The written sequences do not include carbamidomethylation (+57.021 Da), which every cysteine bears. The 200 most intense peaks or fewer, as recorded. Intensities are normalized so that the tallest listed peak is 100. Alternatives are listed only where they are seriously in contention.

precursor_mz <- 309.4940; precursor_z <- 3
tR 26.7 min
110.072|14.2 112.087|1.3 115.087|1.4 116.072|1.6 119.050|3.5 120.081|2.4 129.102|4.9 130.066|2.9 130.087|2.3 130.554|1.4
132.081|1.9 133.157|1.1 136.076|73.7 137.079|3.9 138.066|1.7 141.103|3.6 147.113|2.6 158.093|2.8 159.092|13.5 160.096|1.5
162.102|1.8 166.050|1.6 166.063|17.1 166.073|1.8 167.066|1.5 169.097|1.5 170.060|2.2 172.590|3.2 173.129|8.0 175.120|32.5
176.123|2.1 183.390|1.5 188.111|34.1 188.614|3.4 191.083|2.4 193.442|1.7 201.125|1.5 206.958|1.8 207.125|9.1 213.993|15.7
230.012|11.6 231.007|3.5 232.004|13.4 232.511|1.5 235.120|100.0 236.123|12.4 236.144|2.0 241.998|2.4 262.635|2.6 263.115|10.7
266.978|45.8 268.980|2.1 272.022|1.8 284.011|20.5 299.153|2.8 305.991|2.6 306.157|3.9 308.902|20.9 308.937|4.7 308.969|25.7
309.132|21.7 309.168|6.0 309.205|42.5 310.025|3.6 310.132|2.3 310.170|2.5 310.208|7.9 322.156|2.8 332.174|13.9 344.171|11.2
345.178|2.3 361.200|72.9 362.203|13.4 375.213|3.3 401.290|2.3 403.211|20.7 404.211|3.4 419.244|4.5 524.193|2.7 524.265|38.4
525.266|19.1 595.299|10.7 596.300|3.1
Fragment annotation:
175.12 y1 +R
361.20 y2 +W
524.27 y3 +Y
262.64 y3++
595.30 y4 +A
235.12 b2 +PH
332.17 b3 +P
403.21 b4 +A
158.09 y1-NH3
344.17 y2-NH3
172.59 y2-NH3++
207.13 a2
375.21 a4
141.10 internal PA-CO
169.10 internal PA
306.16 internal HPA
110.07 immonium H
112.09 immonium R-NH3
136.08 immonium Y
159.09 immonium W
137.08 immonium Y isotope
160.10 immonium W isotope
176.12 y1 isotope
236.12 b2 isotope
345.18 y2-NH3 isotope
362.20 y2 isotope
404.21 b4 isotope
525.27 y3 isotope
596.30 y4 isotope
Possible identities:
* PHPAYWR (confidence 95%)
Modified residues: none; Elemental formula: C45H59N13O9; Theoretical neutral mass: 925.4559 Da; Precursor error: +4.6 ppm; Explained intensity: 56%; Bond coverage: 5 of 6; Source protein: Phosphatidylserine synthase 2 (PTDSS2, Q9BVG9); Protein's organism: Homo sapiens; Measured neutral mass: 925.460 Da; Order not fixed by the main ion series: P1-H2

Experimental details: Sample source (organism): Homo sapiens. The protease here was trypsin. The experiment used HCD for fragmentation.